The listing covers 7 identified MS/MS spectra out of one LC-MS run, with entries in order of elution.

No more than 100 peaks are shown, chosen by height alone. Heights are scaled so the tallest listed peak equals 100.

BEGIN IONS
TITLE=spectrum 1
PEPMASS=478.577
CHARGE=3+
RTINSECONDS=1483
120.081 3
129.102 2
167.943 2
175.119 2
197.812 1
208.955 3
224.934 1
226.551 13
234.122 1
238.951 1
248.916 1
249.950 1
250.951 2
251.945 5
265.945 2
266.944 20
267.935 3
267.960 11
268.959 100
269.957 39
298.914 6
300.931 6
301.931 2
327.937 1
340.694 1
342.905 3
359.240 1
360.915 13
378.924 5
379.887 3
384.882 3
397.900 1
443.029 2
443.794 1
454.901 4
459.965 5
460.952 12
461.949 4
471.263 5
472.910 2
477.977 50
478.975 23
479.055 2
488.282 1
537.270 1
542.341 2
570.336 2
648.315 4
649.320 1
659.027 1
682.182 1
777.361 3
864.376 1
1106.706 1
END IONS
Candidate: RSLNVSEC(cam)EIAR, probable, 90%
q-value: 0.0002
Source protein: Coronin (FOMPIDRAFT_1026006, S8DUH9)
Neutral mass: 1432.709 Da
Order taken from the database: R1-N4, I10-A11
Fragment annotation: 471.26 = b4+ | 648.32 = y5+ | 777.36 = y6+ | 175.12 = y1+ | 570.34 = b5+ | 542.34 = a5+ | 864.38 = y7+ | 359.24 = y3+ | 649.32 = y5+ iso1 | 488.28 = y4+

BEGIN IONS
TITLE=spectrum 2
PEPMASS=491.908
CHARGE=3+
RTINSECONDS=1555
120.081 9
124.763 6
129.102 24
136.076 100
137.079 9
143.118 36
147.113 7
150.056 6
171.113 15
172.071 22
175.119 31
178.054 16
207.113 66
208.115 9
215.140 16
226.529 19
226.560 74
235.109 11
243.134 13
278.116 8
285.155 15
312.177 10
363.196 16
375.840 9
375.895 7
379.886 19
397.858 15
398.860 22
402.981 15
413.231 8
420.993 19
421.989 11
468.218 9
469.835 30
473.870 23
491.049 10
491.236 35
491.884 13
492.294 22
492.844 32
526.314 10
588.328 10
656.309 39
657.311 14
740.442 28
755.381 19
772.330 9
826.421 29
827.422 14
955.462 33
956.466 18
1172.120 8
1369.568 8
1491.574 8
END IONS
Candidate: AYNGLEAVNETHR, secure, 99%
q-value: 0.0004
Source protein: ARM repeat-containing protein (FOMPIDRAFT_148769, S8FBW6)
Neutral mass: 1472.702 Da
Order taken from the database: A1-Y2, N3-L5, N9-E10
Fragment annotation: 136.08 = imm. Y | 207.11 = y3++ | 656.31 = y5+ | 955.46 = y8+ | 175.12 = y1+ | 826.42 = y7+ | 755.38 = y6+ | 956.47 = y8+ iso1 | 285.16 = internal NGL | 657.31 = y5+ iso1 | 827.42 = y7+ iso1 | 235.11 = b2+ | 312.18 = y2+ | 137.08 = imm. Y iso1 | 413.23 = y3+

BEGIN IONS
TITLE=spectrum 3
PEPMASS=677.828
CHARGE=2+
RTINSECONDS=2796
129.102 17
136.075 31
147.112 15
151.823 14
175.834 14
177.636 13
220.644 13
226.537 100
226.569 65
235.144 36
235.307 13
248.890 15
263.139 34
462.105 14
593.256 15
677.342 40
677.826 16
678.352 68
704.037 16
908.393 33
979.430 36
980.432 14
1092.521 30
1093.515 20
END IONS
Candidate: YVLASDLSDESR, probable, 90%
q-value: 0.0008
Neutral mass: 1353.641 Da
Order taken from the database: Y1-V2, S5-L7, S8-R12
Fragment annotation: 235.14 = a2+ | 979.43 = y9+ | 263.14 = b2+ | 908.39 = y8+ | 136.08 = imm. Y | 1092.52 = y10+ | 1093.52 = y10+ iso1 | 677.83 = parent++ | 593.26 = y5+ | 980.43 = y9+ iso1

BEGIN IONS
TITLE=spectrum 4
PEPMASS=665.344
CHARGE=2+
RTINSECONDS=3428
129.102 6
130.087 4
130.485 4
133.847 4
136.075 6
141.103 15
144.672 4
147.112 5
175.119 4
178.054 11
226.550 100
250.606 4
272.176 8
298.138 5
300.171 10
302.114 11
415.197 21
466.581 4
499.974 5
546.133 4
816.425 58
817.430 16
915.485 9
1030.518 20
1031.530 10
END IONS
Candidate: IWDVPSESQIR, probable, 85% / other, outside chance, 15%
Neutral mass: 1328.673 Da
Order taken from the database: I1-W2, P5-I10
Fragment annotation: 816.43 = y7+ | 415.20 = b3+ | 1030.52 = y9+ | 817.43 = y7+ iso1 | 302.11 = internal WD | 300.17 = b2+ | 1031.53 = y9+ iso1 | 915.49 = y8+ | 272.18 = a2+ | 175.12 = y1+

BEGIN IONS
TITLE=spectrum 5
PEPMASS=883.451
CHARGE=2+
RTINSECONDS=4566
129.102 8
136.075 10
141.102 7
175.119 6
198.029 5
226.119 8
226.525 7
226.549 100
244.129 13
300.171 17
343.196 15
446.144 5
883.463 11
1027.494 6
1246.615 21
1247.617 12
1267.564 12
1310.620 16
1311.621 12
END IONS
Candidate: GSVVIPWYVM(ox)TSGPTR, probable, 90%
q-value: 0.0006
Neutral mass: 1764.887 Da
Order taken from the database: G1-V3, P6-W7, Y8-T15
Fragment annotation: 1246.62 = y11-CH4SO+ | 1310.62 = y11+ | 343.20 = b4+ | 244.13 = b3+ | 1247.62 = y11-CH4SO+ iso1 | 1311.62 = y11+ iso1 | 136.08 = imm. Y | 226.12 = b3-H2O+ | 1027.49 = y9+ | 175.12 = y1+

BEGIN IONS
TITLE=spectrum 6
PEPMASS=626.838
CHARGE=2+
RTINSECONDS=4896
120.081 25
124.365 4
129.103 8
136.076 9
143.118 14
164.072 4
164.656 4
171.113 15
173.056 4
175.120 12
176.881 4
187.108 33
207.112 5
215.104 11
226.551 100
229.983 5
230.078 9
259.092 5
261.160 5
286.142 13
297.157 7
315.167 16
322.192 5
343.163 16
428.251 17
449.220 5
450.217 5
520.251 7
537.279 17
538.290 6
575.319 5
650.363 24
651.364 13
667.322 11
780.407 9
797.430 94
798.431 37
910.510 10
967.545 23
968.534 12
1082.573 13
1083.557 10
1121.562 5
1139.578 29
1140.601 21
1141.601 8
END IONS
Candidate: LGDGLFLNTFR, secure, 99%
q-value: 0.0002
Neutral mass: 1251.661 Da
Order taken from the database: N8-T9
Fragment annotation: 797.43 = y6+ | 798.43 = y6+ iso1 | 1139.58 = y10+ | 120.08 = imm. F | 650.36 = y5+ | 967.55 = y8+ | 537.28 = y4+ | 343.16 = b4+ | 315.17 = a4+ | 171.11 = b2+ | 143.12 = a2+ | 651.36 = y5+ iso1 | 286.14 = b3+ | 1082.57 = y9+ | 175.12 = y1+ | 910.51 = y7+ | 230.08 = internal GDG | 780.41 = y6-NH3+ | 520.25 = y4-NH3+ | 1121.56 = y10-H2O+ | 322.19 = y2+ | 261.16 = internal LF | 173.06 = internal GD

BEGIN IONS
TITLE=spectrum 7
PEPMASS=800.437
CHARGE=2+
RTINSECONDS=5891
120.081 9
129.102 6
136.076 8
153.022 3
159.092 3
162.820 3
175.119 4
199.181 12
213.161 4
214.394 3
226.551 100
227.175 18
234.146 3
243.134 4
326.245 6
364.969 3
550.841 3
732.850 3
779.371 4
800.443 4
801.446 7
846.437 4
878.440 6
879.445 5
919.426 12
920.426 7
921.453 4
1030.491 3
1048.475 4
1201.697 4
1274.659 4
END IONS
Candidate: LLVLLEPYFDYSK, probable, 90%
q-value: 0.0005
Source protein: GST N-terminal domain-containing protein (FOMPIDRAFT_1135907, S8DIZ0)
Neutral mass: 1598.859 Da
Order taken from the database: P7-Y11, S12-K13
Fragment annotation: 227.18 = b2+ | 199.18 = a2+ | 919.43 = y7+ | 120.08 = imm. F | 136.08 = imm. Y | 920.43 = y7+ iso1 | 326.25 = b3+ | 129.10 = y1-H2O+ | 1048.48 = y8+ | 800.44 = parent++ | 234.15 = y2+

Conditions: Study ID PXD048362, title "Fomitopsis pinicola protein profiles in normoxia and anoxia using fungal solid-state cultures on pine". The biological source of the sample is Fomitopsis pinicola. Shotgun proteomics compared the brown-rot fungus Fomitopsis pinicola grown in solid-state culture on pine wood under normoxia (air) and anoxia (nitrogen). The aim was to characterise the molecular changes, including wood-degrading enzymes, induced by each atmosphere. Proteins were digested with trypsin. Instrument = Orbitrap Exploris 480.